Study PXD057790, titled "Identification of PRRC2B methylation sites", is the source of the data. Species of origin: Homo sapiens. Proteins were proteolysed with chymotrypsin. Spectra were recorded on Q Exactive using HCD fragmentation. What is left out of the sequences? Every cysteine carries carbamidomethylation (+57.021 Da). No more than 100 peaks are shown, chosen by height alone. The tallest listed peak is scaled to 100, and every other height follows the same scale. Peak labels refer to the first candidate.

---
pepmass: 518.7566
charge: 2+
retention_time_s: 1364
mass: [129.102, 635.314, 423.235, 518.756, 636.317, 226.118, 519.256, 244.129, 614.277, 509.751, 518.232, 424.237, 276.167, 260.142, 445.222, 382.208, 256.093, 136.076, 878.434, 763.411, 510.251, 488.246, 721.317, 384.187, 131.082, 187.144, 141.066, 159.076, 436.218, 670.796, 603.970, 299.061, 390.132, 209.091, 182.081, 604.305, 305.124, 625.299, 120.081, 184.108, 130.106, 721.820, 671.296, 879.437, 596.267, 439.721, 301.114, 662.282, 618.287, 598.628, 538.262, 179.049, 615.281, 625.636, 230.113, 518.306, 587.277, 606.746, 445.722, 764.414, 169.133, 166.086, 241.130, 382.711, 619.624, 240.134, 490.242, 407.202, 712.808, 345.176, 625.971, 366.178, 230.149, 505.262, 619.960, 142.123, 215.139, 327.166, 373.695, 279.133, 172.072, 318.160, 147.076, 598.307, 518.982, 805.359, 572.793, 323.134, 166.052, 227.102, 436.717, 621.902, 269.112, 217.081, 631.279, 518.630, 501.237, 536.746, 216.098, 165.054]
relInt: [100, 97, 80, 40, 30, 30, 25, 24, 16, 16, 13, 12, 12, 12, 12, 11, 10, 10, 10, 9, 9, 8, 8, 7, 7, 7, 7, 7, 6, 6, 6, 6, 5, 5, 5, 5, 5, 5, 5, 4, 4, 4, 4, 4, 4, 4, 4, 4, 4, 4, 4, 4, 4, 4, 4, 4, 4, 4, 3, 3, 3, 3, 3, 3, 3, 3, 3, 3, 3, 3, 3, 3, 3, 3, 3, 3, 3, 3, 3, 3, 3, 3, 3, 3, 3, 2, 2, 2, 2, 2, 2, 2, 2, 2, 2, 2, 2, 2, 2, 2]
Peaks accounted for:
mz,ion
635.314,y5
423.235,y3
518.756,parent^2
636.317,y5 isotope
519.256,parent^2 isotope
244.129,int DK
614.277,b6
509.751,parent-18^2
424.237,y3 isotope
382.208,y6^2
256.093,b3-18
878.434,y7
763.411,y6
510.251,parent-18^2 isotope
384.187,b4-18
131.082,a2
141.066,b2-18
159.076,b2
436.218,b8^2
120.081,imm. F
879.437,y7 isotope
596.267,b6-18
439.721,y7^2
618.287,y5-17
538.262,y4
615.281,b6 isotope
764.414,y6 isotope
166.086,y1
382.711,y6^2 isotope
490.242,y8^2
345.176,int TDK
327.166,int TDK-18
373.695,y6-17^2
318.160,y5^2
436.717,b8^2 isotope
217.081,int TD
Suggested sequence: GTDKPDTRF
ID confidence: 99%
Runners-up: -
PTMs: none
Molecular formula: C44H69N13O16
Precursor error: +0.1 ppm
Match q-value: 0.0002
Protein match: Aspartate--tRNA ligase, mitochondrial (DARS2, Q6PI48)
Taxon: Homo sapiens